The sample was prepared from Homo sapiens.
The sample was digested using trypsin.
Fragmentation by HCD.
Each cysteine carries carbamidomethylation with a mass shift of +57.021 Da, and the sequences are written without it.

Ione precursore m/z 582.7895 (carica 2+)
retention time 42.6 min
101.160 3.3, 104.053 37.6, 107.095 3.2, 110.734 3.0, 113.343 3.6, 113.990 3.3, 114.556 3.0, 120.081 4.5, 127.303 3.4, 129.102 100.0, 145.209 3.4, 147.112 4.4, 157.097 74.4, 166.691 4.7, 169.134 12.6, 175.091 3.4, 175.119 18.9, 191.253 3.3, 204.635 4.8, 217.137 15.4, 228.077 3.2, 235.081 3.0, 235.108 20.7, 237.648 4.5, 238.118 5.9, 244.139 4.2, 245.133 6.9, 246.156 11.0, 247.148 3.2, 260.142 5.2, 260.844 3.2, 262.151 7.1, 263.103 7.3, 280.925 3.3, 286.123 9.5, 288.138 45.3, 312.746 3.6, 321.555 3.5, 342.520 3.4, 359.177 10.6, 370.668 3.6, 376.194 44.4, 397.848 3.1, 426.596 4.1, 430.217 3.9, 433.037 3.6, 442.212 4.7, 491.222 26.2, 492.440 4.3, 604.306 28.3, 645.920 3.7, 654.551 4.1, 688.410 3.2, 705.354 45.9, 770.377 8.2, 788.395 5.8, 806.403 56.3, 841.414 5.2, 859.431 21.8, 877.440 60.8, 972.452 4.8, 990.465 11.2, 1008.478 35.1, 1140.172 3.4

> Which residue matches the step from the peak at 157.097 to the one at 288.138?
The step is 131.041; methionine (M) has residue mass 131.040 and matches it.

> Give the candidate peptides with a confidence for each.
[+43.0058]-IMATTIDNSR
Estimated confidence: very strong, 99%
Other contenders: none

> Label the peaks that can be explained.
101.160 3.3 ?, 104.053 37.6 M immonium, 107.095 3.2 ?, 110.734 3.0 ?, 113.343 3.6 ?, 113.990 3.3 ?, 114.556 3.0 ?, 120.081 4.5 ?, 127.303 3.4 ?, 129.102 100.0 a1, 145.209 3.4 ?, 147.112 4.4 ?, 157.097 74.4 b1, 166.691 4.7 ?, 169.134 12.6 ?, 175.091 3.4 ?, 175.119 18.9 y1, 191.253 3.3 ?, 204.635 4.8 ?, 217.137 15.4 ?, 228.077 3.2 ?, 235.081 3.0 ?, 235.108 20.7 ?, 237.648 4.5 ?, 238.118 5.9 ?, 244.139 4.2 y2-H2O, 245.133 6.9 ?, 246.156 11.0 ?, 247.148 3.2 ?, 260.142 5.2 a2, 260.844 3.2 ?, 262.151 7.1 y2, 263.103 7.3 ?, 280.925 3.3 ?, 286.123 9.5 ?, 288.138 45.3 b2, 312.746 3.6 ?, 321.555 3.5 ?, 342.520 3.4 ?, 359.177 10.6 b3, 370.668 3.6 ?, 376.194 44.4 y3, 397.848 3.1 ?, 426.596 4.1 ?, 430.217 3.9 y8-H2O++, 433.037 3.6 ?, 442.212 4.7 b4-H2O, 491.222 26.2 y4, 492.440 4.3 ?, 604.306 28.3 y5, 645.920 3.7 ?, 654.551 4.1 ?, 688.410 3.2 ?, 705.354 45.9 y6, 770.377 8.2 ?, 788.395 5.8 y7-H2O, 806.403 56.3 y7, 841.414 5.2 ?, 859.431 21.8 y8-H2O, 877.440 60.8 y8, 972.452 4.8 b9-H2O, 990.465 11.2 b9, 1008.478 35.1 y9, 1140.172 3.4 ?

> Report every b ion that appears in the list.
b1, b2, b3 and b9.

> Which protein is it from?
Keratin, type I cytoskeletal 15 (KRT15, P19012), residues 167 to 176.